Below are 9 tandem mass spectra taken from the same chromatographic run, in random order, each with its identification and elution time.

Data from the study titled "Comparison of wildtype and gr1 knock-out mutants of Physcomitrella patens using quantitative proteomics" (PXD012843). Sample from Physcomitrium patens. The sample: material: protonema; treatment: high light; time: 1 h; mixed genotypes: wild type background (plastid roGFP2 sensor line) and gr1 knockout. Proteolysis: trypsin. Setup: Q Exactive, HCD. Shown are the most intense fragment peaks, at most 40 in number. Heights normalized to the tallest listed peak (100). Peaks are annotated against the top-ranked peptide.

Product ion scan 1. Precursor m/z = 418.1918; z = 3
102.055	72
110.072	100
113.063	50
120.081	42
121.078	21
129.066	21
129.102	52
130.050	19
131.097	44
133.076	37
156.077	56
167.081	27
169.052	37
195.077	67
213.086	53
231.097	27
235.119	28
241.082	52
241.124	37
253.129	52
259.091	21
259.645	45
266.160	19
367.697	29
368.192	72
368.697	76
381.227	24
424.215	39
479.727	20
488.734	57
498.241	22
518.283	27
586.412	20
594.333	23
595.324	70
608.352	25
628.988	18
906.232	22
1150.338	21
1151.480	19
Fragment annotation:
ion	m/z
y1 +H	156.077
y2 +P	253.129
y3 +K	381.227
y4 +H	518.283
y4 2+	259.645
y6 2+ +FA	368.697
b2 +EE	259.091
y2-H2O	235.119
y7-H2O 2+	424.215
y8-H2O 2+	488.734
b2-H2O	241.082
a1	102.055
a2	231.097
HK internal	266.160
imm. H	110.072
imm. F	120.081
Hits: {"EEEEFAHKPH": "high, 99%"}
tR = 29.3 min

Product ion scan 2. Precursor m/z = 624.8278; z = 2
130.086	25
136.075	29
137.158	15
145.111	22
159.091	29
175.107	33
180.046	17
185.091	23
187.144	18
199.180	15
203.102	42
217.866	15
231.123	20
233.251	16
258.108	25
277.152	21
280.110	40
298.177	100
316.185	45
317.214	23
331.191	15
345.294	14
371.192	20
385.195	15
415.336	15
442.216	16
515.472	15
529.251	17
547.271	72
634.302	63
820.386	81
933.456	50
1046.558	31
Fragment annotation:
ion	m/z
y5	547.271
y6 +S	634.302
y7 +W	820.386
y8 +L	933.456
y9 +I	1046.558
b2 +TT	203.102
b3 +I	316.185
y1-NH3	130.086
y5-H2O	529.251
b2-H2O	185.091
b3-H2O	298.177
a2	175.107
imm. W	159.091
Hits: {"TTILWSPSESK": "high, 99%"}
tR = 116.9 min

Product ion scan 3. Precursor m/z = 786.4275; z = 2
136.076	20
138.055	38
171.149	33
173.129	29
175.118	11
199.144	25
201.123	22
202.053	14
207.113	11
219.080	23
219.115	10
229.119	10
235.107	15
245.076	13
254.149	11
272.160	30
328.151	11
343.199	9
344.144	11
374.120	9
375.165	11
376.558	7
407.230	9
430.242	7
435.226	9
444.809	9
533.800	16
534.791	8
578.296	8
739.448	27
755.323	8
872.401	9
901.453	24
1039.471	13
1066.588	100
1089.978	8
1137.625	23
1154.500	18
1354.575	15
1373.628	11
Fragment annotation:
ion	m/z
y1 +R	175.118
y4 +GPT	430.242
y7 +PVL	739.448
y10 +PTE	1066.588
y10 2+	533.800
y11 +A	1137.625
b2 +SI	201.123
b3 +A	272.160
b4 +Y	435.226
b3-H2O	254.149
a2	173.129
a4	407.230
AY-CO internal	207.113
AY internal	235.107
PTE internal	328.151
imm. Y	136.076
Hits: {"SIAYAPTEPVLGPTR": "high, 99%"}
tR = 130.2 min

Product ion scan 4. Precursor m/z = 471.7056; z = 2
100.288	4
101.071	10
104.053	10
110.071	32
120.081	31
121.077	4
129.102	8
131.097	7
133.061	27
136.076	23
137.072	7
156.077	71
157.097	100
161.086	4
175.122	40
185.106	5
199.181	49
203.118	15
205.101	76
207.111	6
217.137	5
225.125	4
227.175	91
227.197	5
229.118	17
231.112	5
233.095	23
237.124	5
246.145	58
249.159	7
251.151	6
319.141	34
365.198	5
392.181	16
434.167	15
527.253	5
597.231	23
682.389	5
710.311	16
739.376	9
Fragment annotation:
ion	m/z
y1 +H	156.077
y2 +Y	319.141
y3 +D	434.167
y4 +Y	597.231
y5 +L	710.311
b2 +TM	233.095
a2	205.101
LYD internal	392.181
imm. M	104.053
imm. H	110.071
imm. Y	136.076
Hits: {"TMLYDYH": "high, 99%"}
tR = 94.1 min

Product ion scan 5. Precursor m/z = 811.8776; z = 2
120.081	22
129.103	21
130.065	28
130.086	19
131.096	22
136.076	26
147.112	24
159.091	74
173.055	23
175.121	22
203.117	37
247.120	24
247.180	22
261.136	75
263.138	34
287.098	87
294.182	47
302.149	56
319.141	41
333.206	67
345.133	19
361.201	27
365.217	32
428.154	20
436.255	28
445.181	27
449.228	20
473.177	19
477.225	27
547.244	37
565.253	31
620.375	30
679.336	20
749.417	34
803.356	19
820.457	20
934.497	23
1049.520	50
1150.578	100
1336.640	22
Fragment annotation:
ion	m/z
y1 +K	147.112
y2 +F	294.182
y3 +A	365.217
y4 +A	436.255
y6 +AL	620.375
y7 +E	749.417
y8 +A	820.457
y9 +N	934.497
y10 +D	1049.520
y11 +T	1150.578
y12 +W	1336.640
b2 +N[Deamidated]G	173.055
b3 +N	287.098
b4 +W	473.177
y1-H2O	129.103
y1-NH3	130.086
a4	445.181
precursor-NH3 2+	803.356
imm. F	120.081
imm. W	159.091
Hits: {"N[Deamidated]GNWTDNAEALAAFK": "fairly high, 95%"}
tR = 162.3 min

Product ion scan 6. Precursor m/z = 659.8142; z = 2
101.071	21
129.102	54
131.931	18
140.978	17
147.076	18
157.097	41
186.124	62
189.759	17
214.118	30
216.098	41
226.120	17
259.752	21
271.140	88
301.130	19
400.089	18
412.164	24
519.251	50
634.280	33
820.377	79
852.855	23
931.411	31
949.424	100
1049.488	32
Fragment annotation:
ion	m/z
y4	519.251
y5 +D	634.280
y7 +SV	820.377
y8 +E	949.424
b2 +GV	157.097
b3 +N	271.140
y8-H2O	931.411
a2	129.102
VN-CO internal	186.124
VN internal	214.118
SQ internal	216.098
imm. Q	101.071
Hits: {"GVNVESVDSQER": "high, 99%"}
tR = 66.5 min

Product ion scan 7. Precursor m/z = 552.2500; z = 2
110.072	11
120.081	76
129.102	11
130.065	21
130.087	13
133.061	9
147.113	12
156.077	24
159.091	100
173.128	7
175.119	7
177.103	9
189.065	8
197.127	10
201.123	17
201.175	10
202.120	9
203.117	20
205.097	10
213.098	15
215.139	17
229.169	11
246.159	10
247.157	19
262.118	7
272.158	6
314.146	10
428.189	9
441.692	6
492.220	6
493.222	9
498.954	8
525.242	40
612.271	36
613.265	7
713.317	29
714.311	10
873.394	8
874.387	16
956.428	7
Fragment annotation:
ion	m/z
y1 +H	156.077
y2 +G	213.098
y3 +T	314.146
y4 +N	428.189
y5 +P	525.242
y6 +S	612.271
y7 +T	713.317
y9 +GW	956.428
b2 +FG	205.097
b4 +WT	492.220
y8-NH3 2+	441.692
b8-H2O	873.394
a2	177.103
imm. H	110.072
imm. F	120.081
imm. W	159.091
Hits: {"FGWTSPNTGH": "high, 99%"}
tR = 99.3 min

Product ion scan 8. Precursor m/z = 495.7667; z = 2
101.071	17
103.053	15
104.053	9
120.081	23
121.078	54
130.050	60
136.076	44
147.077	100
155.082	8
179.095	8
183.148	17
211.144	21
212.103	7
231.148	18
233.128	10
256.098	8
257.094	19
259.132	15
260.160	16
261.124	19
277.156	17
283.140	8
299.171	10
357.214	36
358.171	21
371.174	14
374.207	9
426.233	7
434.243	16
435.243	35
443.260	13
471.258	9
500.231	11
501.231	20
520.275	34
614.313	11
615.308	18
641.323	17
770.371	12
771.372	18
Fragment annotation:
ion	m/z
y1 +Q	147.077
y2 +L	260.160
y3 +P	357.214
y4 +Y	520.275
b4	358.171
b5 +I	471.258
y1-NH3	130.050
b2-H2O	155.082
b3-H2O	283.140
a5	443.260
PL-CO internal	183.148
PL internal	211.144
YP-CO internal	233.128
YP internal	261.124
IY internal	277.156
QGI internal	299.171
IYP internal	374.207
imm. Q	101.071
imm. Y	136.076
Hits: {"ATQGIYPLQ": "high, 99%"}
tR = 126.5 min

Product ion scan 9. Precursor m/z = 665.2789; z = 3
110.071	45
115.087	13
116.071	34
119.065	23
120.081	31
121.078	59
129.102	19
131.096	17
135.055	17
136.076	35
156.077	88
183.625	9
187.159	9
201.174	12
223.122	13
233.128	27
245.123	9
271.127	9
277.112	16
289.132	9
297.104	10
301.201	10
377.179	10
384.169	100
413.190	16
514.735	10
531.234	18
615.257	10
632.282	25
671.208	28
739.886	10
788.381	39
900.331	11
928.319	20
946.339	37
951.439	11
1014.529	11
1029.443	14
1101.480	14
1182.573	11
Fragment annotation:
ion	m/z
y1 +H	156.077
y3 +PM	384.169
y4 +F	531.234
y5 +T	632.282
y7 +GV	788.381
y8 +Y	951.439
b3 +FQH	413.190
b7	946.339
b7-H2O	928.319
imm. H	110.071
imm. F	120.081
imm. Y	136.076
Hits: {"FQHC[Carbamidomethyl]EEDPYGVTFPMH": "high, 99%"}
tR = 131.5 min